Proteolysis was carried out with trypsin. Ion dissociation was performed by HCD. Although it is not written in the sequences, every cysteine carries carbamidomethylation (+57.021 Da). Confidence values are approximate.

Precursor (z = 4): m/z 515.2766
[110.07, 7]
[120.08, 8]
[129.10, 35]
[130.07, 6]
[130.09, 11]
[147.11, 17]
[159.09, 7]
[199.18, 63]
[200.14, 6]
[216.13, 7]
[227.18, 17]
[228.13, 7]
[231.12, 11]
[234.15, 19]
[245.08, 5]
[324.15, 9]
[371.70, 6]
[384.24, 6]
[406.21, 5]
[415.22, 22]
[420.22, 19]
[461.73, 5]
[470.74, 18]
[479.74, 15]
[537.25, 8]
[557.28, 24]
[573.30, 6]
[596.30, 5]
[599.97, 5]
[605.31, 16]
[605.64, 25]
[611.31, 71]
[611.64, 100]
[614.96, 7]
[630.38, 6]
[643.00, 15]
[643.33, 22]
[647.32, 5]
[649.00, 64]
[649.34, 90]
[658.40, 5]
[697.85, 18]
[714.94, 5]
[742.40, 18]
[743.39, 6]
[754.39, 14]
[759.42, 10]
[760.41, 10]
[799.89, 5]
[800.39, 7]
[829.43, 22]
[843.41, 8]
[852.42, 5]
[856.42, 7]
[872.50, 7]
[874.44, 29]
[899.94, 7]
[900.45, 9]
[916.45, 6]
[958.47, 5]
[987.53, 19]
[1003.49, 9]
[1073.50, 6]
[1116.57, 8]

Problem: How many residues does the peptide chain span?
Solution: Residues: 17.

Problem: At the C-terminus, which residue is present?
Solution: Lysine (K)

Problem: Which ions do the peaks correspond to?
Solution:
* 611.64 = y15^3 isotope
* 649.34 = y16^3 isotope
* 611.31 = y15^3
* 649.00 = y16^3
* 199.18 = a2
* 129.10 = y1-H2O
* 557.28 = y4
* 415.22 = y7^2
* 829.43 = y7
* 420.22 = y3
* 234.15 = y2
* 470.74 = y8-H2O^2
* 742.40 = y6
* 227.18 = b2
* 147.11 = y1
* 479.74 = y8^2
* 130.09 = y1-NH3
* 324.15 = int HW
* 537.25 = y9^2
* 120.08 = F immonium
* 228.13 = int LN
* 216.13 = y2-H2O
* 110.07 = H immonium
* 159.09 = W immonium
* 1073.50 = y9
* 384.24 = int NLR
* 200.14 = int LN-CO
* 573.30 = y14^3
* 371.70 = y6^2
* 958.47 = y8
* 245.08 = int ED
* 406.21 = y7-H2O^2

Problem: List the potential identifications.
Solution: ILNLRVFEDESGKHWSK - 0.99

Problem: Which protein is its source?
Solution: D-aminoacyl-tRNA deacylase 1 (DTD1, Q8TEA8), residues 49 to 65.